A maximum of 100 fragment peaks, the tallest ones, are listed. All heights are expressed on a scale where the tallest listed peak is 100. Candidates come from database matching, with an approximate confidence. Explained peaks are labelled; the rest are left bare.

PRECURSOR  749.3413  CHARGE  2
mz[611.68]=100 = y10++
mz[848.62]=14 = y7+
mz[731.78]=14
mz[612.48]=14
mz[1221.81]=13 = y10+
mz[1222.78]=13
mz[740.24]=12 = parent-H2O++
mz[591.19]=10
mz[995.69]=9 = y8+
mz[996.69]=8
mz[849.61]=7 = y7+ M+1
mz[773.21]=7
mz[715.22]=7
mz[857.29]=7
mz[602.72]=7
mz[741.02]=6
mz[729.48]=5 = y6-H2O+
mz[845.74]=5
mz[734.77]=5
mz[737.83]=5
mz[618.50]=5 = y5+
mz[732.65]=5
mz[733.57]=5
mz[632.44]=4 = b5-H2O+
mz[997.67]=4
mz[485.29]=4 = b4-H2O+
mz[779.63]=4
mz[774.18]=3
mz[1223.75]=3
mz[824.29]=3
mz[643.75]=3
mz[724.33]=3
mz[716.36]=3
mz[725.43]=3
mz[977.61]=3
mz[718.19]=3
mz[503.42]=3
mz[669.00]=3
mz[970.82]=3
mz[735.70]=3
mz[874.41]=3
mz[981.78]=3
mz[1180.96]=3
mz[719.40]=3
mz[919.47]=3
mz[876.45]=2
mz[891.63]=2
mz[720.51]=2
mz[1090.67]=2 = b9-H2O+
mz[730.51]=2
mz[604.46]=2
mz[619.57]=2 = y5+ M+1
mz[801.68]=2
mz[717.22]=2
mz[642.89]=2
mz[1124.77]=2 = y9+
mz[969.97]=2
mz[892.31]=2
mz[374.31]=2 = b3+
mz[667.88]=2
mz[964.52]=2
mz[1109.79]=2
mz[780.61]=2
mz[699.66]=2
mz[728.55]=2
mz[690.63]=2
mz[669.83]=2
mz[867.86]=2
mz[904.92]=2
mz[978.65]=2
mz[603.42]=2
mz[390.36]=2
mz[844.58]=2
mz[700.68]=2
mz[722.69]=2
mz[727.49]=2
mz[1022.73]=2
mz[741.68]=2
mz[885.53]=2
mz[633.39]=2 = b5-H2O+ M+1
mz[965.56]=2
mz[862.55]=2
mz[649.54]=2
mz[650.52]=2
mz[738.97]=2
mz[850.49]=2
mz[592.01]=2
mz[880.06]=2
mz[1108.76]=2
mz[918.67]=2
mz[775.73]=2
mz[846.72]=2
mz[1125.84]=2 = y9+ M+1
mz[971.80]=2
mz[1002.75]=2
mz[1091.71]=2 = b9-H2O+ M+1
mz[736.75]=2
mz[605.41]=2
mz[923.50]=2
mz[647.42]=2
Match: EFPEFTEDLENK
Certainty: 99%
Other candidates: -
PTMs: none
Theoretical neutral mass: 1496.6671 Da
Error: +0.6 ppm
Share of listed intensity explained: 41%
Backbone bonds with an ion: 5 of 11
Neutral mass: 1496.668 Da
Residues the ladder does not order: E1-F2, T6-E7, D8-K12

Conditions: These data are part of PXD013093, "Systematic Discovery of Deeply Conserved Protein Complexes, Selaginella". The analysed material came from Selaginella moellendorffii. Sample conditions: run type: fraction series; material: green tissue; extract: native protein extract, size exclusion chromatography; fraction: SEC fraction 26. Cleaved with trypsin. Acquired on Orbitrap Fusion Lumos. MS2 resolution: low (0.5 m/z tolerance).